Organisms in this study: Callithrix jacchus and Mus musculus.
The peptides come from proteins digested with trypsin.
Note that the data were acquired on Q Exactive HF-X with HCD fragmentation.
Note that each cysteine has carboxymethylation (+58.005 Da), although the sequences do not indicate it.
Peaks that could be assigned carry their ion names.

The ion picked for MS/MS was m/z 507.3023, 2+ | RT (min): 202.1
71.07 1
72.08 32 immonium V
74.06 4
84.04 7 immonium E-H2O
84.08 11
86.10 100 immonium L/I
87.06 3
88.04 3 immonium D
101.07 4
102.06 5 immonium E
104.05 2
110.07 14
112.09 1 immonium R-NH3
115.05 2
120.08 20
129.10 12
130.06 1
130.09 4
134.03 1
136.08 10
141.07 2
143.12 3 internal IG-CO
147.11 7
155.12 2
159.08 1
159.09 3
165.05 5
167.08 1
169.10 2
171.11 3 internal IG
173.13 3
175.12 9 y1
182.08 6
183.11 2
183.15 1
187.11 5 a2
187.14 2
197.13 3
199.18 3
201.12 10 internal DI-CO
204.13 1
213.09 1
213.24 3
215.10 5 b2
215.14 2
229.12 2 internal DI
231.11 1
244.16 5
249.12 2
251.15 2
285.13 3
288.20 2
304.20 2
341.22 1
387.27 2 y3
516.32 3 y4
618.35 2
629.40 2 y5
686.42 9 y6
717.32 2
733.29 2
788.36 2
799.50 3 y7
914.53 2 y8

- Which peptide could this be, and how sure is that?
  VDIGLELVR
Chance of being right: 99%

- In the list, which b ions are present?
  b2.

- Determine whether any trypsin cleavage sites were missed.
  No missed sites.

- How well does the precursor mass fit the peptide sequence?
  Computed m/z 507.3031, giving -1.6 ppm error.

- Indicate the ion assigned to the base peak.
  m/z 86.10: immonium L/I, the immonium ion of leucine or isoleucine.